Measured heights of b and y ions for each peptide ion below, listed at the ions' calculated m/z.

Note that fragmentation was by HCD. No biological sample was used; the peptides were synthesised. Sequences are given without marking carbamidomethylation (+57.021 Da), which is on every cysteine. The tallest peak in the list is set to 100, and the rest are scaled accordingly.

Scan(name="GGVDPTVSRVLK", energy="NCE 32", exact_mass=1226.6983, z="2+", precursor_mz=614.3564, mz_values=np.array([115.050,147.113,214.119,260.197,329.146,351.237,359.265,401.761,426.198,435.227,450.287,484.762,507.801,515.366,527.246,541.304,557.335,585.846,602.398,626.314,701.467,802.515,869.448,899.567,968.516,1014.594,1081.600]), intensity_values=np.array([2,11,23,5,23,1,1,2,2,2,100,2,19,2,2,3,3,1,17,2,15,18,3,84,5,15,6]), assignment=["b2","y1","b3","y2","b4","y6++","y3","y7++","b5","b9++","y8++","b10++","y9++","y4","b6","b11++","y10++","y11++","y5","b7","y6","y7","b9","y8","b10","y9","b11"])

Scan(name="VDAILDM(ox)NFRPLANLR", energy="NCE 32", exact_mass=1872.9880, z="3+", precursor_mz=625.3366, mz_values=np.array([175.119,215.103,286.140,288.203,399.224,493.798,550.820,624.338,681.851,683.420,738.393,794.935,830.454,887.967]), intensity_values=np.array([8,47,43,3,3,5,2,30,36,12,100,27,47,39]), assignment=["y1","b2","b3","y2","b4","y8++","y9++","y10++","y11++","y6","y12++","y13++","y14++","y15++"])

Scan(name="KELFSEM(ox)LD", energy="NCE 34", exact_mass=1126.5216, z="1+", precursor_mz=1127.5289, mz_values=np.array([247.129,258.145,371.229,394.164,518.297,523.207,605.329,610.239,734.372,757.307,870.391,881.407,994.491]), intensity_values=np.array([11,49,60,36,100,6,52,6,99,12,7,34,28]), assignment=["y2","b2","b3","y3","b4","y4","b5","y5","b6","y6","y7","b7","b8"])

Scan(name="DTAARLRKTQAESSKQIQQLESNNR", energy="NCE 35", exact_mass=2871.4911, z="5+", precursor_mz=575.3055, mz_values=np.array([175.119,202.106,217.082,245.622,262.152,288.119,289.162,310.143,359.156,366.685,381.219,392.725,403.205,404.898,447.913,453.244,456.772,476.923,490.237,505.934,507.296,515.257,548.632,571.325,591.318,606.844,619.279,628.341,629.013,671.365,671.699,679.363,714.386,714.881,732.363,758.397,766.395,822.445,860.422,886.474,943.016,988.481,1007.045]), intensity_values=np.array([22,1,11,3,1,1,10,1,1,1,1,1,16,1,5,1,2,3,100,2,1,1,7,7,35,6,86,19,22,15,14,1,8,6,22,18,1,17,6,9,7,1,2]), assignment=["y1","y3++","b2","y4++","b7+++","b3","y2","y5++","b4","y6++","b10+++","b7++","y3","b11+++","b12+++","y11+++","b8++","b13+++","y4","b14+++","b9++","b5","b15+++","b10++","b16+++","b11++","y5","b6","b17+++","b12++","b18+++","y11++","b19+++","b13++","y6","b14++","y13++","b15++","y7","b16++","b17++","y8","b18++"])

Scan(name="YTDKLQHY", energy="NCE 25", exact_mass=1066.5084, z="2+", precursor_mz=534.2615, mz_values=np.array([182.081,265.118,319.140,344.692,402.206,443.725,447.199,452.730,508.240,560.283,621.324,688.378,749.383,803.405,886.442,904.452]), intensity_values=np.array([27,34,41,4,21,85,11,100,9,24,10,19,33,74,17,35]), assignment=["y1","b2","y2","y5++","y6++","b7++","y3","y7++","b4","y4","b5","y5","b6","y6","b7","y7"])

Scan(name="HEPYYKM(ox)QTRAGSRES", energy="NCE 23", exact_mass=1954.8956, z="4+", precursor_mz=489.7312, mz_values=np.array([267.109,380.181,422.879,432.220,450.880,477.233,496.249,527.225,563.939,569.767,606.953,633.815,690.288,715.346,818.383]), intensity_values=np.array([40,8,11,4,5,7,13,15,100,42,18,14,10,4,3]), assignment=["b2","y10+++","y11+++","y8++","b10+++","y12+++","y9++","b4","y14+++","y10++","y15+++","y11++","b5","y12++","b6"])

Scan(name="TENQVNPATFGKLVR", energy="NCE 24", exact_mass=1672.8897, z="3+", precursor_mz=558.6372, mz_values=np.array([175.119,231.098,274.187,345.140,360.232,387.271,410.756,473.199,494.801,551.822,572.267,572.388,601.356,665.385,686.310,719.456,722.407,786.928,820.504,988.594,1102.637,1201.705]), intensity_values=np.array([3,52,1,5,1,1,2,8,17,43,4,2,48,19,2,2,100,3,3,4,2,1]), assignment=["y1","b2","y2","b3","y6++","y3","y7++","b4","y9++","y10++","b5","y5","y11++","y12++","b6","y6","y13++","y14++","y7","y9","y10","y11"])

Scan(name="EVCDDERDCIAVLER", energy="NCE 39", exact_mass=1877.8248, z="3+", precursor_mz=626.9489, mz_values=np.array([175.119,229.118,304.162,389.149,417.246,516.314,566.301,587.351,630.822,688.335,700.435,745.849,825.864,860.466,875.398,975.493]), intensity_values=np.array([99,5,19,4,46,45,25,97,100,44,19,31,69,20,3,27]), assignment=["y1","b2","y2","b3","y3","y4","y9++","y5","y10++","y11++","y6","y12++","y13++","y7","y14++","y8"])

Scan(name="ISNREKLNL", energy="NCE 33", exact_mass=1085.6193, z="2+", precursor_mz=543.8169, mz_values=np.array([132.102,201.123,246.145,364.706,421.248,471.267,478.270,487.275,600.310,728.405,841.489,886.510,955.532,973.543]), intensity_values=np.array([14,10,29,7,20,10,25,100,10,55,37,12,9,36]), assignment=["y1","b2","y2","b6++","b7++","b4","b8++","y8++","b5","b6","b7","y7","b8","y8"])

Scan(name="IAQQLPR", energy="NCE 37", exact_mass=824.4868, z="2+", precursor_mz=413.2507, mz_values=np.array([175.119,185.128,272.172,313.187,321.190,385.256,441.246,513.314,641.373,712.410]), intensity_values=np.array([26,17,63,3,1,28,5,51,63,100]), assignment=["y1","b2","y2","b3","y5++","y3","b4","y4","y5","y6"])

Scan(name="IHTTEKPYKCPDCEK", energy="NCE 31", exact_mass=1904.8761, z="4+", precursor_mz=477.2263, mz_values=np.array([147.113,251.150,324.637,352.198,399.507,436.186,544.250,550.231,552.585,582.288,587.264,598.271,598.757,648.266,662.805,727.326,777.850,808.296,828.374,880.393,936.391,1196.507]), intensity_values=np.array([100,89,16,14,38,30,15,18,17,13,18,45,69,67,7,16,11,27,12,8,22,10]), assignment=["y1","b2","y5++","b3","y9+++","y3","b13+++","y8++","y13+++","b5","b14+++","y14+++","y9++","y5","y10++","y11++","y12++","y6","y13++","b14++","y7","y9"])

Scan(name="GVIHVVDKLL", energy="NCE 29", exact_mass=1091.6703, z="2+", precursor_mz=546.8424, mz_values=np.array([132.102,157.097,245.186,270.181,373.281,407.240,412.255,424.753,468.797,481.295,488.308,506.309,518.332,587.376,605.377,686.445,720.404,823.504,848.499,936.588,961.583]), intensity_values=np.array([11,10,35,7,9,35,78,21,33,100,7,44,2,23,32,21,37,22,47,4,7]), assignment=["y1","b2","y2","b3","y3","b4","y7++","b8++","y8++","b9++","y4","b5","y9++","y5","b6","y6","b7","y7","b8","y8","b9"])

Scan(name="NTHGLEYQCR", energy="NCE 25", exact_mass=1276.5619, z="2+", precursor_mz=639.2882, mz_values=np.array([175.119,216.098,335.150,353.157,410.178,463.208,463.213,523.262,531.743,582.267,626.271,652.305,755.314,815.368,868.398,925.420,943.427,1062.479]), intensity_values=np.array([1,2,8,12,5,3,3,5,100,13,8,5,10,2,8,47,2,9]), assignment=["y1","b2","y2","b3","b4","y3","y7++","b5","y8++","y9++","y4","b6","y5","b7","y6","y7","b8","y8"])